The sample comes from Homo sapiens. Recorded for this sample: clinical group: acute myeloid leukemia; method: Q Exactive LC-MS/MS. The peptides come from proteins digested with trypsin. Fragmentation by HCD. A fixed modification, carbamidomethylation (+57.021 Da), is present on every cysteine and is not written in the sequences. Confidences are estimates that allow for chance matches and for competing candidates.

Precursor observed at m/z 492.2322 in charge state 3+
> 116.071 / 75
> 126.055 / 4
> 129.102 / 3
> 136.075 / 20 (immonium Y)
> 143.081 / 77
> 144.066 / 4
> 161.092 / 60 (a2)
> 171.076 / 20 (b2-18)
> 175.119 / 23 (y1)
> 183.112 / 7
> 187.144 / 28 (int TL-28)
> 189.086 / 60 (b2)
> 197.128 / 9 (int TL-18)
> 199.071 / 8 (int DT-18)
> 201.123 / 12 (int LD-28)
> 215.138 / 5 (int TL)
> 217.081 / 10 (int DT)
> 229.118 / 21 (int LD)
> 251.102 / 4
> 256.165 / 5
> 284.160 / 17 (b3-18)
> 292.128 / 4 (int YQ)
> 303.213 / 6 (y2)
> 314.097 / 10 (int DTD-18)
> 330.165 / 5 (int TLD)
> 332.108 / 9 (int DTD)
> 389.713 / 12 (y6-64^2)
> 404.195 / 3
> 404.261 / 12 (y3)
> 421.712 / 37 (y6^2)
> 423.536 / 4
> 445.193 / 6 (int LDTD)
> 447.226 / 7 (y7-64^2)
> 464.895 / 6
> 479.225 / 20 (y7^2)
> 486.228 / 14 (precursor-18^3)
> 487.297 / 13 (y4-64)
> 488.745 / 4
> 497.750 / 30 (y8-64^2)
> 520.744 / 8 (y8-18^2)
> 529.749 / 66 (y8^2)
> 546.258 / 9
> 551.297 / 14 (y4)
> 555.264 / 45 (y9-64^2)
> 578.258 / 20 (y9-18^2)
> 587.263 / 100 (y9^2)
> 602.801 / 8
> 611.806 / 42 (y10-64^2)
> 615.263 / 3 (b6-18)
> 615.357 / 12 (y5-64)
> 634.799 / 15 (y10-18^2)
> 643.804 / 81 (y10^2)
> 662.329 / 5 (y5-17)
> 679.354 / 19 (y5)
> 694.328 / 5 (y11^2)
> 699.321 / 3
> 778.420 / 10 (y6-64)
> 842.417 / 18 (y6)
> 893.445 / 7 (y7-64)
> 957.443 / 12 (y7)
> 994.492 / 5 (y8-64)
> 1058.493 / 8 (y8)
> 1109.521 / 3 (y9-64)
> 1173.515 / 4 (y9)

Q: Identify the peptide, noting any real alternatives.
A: STLDTDYQM[Oxidation]TKR
Probability: 99%

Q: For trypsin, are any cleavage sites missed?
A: Uncut after K11; total 1.

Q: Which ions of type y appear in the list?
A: y1, y2, y3, y4, y5, y6, y7, y8, y9, y10 and y11.